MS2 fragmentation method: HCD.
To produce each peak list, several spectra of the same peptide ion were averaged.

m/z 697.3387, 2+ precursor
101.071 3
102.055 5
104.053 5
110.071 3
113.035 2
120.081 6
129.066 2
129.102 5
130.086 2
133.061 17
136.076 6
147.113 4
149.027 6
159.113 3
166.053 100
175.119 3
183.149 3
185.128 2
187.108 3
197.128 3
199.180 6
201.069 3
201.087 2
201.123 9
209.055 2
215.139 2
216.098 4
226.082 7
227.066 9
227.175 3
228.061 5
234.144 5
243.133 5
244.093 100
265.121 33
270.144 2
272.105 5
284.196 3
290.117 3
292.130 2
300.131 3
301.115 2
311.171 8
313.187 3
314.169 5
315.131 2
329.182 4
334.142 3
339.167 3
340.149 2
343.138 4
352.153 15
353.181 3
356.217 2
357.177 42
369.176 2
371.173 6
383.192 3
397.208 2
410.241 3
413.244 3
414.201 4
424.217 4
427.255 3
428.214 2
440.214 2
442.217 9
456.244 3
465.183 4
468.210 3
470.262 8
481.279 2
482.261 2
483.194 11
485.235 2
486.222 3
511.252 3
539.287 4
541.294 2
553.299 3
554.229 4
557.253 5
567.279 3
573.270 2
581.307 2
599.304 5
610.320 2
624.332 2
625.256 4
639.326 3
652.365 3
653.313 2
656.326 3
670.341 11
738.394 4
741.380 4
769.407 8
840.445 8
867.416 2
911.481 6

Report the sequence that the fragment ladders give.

The precursor is at m/z 697.3387, its charge is 2+, and its neutral mass is 1392.663 Da.

y ladder as read from the C-terminus, with water plus a proton (19.018) as the base:
y1 166.053: +147.035 = M(+15.99)
y2 265.121: +99.068 = V
y3 352.153: +87.032 = S
y4 483.194: +131.041 = M
y5 554.229: +71.035 = A
Difference between MH+ and the last y ion: 839.44 = an unresolved gap

b ladder, read from the N-terminal end, beginning with a proton (1.007):
b2 244.093: +243.086 = a gap, perhaps D + Q, or E + N, or G + W
b3 357.177: +113.084 = L/I
b4 470.262: +113.085 = L/I
b5 599.304: +129.042 = E
b6 670.341: +71.037 = A
b7 769.407: +99.066 = V
b8 840.445: +71.038 = A
b9 911.481: +71.036 = A

Combined: {243.086}LLEAVAAMSVM(ox). These steps give only the mass of each gap. L stands for leucine or isoleucine, which have the same mass.

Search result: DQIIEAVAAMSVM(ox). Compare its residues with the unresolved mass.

243.086: DQ, 243.086 by calculation
The whole peptide comes to 1392.663 Da, against 1392.663 measured.

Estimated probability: 0.99
Assignments:
101.07 → imm Q
102.06 → imm E
104.05 → imm M
159.11 → internal SV-CO
166.05 → y1+
187.11 → internal SV
199.18 → internal II-CO
201.09 → internal EA
201.12 → y2-CH4SO+
215.14 → internal IE-CO
216.10 → a2+
226.08 → b2-H2O+
227.07 → b2-NH3+
227.18 → internal II
243.13 → internal IE
244.09 → b2+
265.12 → y2+
272.11 → internal AMS-H2O
290.12 → internal AMS
313.19 → internal AVAA
314.17 → internal IEA
329.18 → a3+
334.14 → y3-H2O+
339.17 → b3-H2O+
340.15 → b3-NH3+
352.15 → y3+
356.22 → internal IIE
357.18 → b3+
413.24 → internal IEAV
427.26 → internal IIEA
465.18 → y4-H2O+
470.26 → b4+
483.19 → y4+
554.23 → y5+
599.30 → b5+
653.31 → b6-NH3+
670.34 → b6+
769.41 → b7+
840.45 → b8+
911.48 → b9+